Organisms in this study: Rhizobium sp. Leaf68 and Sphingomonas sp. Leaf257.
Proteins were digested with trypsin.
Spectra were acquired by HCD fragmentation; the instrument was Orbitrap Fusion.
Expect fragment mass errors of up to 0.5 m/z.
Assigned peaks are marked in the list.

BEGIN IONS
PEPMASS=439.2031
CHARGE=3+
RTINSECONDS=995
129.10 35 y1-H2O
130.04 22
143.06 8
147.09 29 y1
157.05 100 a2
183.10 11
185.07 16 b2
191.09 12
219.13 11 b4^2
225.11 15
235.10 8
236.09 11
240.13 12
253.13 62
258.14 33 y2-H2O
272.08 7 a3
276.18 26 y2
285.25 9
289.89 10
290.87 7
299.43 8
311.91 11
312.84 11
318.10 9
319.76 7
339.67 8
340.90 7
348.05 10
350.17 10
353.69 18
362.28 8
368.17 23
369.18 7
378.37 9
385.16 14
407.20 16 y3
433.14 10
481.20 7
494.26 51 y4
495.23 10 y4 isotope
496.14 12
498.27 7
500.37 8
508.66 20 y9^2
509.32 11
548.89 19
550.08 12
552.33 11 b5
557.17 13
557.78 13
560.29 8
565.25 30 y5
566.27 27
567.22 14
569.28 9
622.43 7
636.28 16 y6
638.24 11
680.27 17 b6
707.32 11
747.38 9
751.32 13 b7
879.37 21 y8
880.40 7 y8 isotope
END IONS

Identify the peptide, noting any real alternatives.
AIDHDQAASMEK [99%]